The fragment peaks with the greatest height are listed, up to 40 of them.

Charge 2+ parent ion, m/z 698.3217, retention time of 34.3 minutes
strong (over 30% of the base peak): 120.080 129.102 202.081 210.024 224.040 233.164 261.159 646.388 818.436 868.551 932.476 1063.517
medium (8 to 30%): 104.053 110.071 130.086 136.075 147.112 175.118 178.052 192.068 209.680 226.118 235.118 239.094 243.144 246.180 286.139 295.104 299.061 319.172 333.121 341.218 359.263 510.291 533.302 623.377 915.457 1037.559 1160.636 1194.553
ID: SNMMNGDITIGSR
How sure: 99%
Other possibilities: none in contention
Formula: C54H94N18O21S2; Mass error: +0.4 ppm; Stretches of unproven order: S1-N2, G6-D7, T9-I10, G11-S12
Annotated peaks: 104.053 immonium M, 175.118 y1, 202.081 b2, 319.172 y3, 333.121 b3, 533.302 y5, 646.388 y6, 818.436 y8, 915.457 y9-NH3, 932.476 y9, 1063.517 y10, 1194.553 y11
Probably mixed in: ADVNKPEIVALVK, charge 2, m/z 698.41; its peaks: 147.112 y1, 246.180 y2, 286.139 b3, 359.263 y3, 868.551 y8, 1037.559 b10

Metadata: The peptides come from proteins digested with trypsin. Recorded on Q Exactive HF.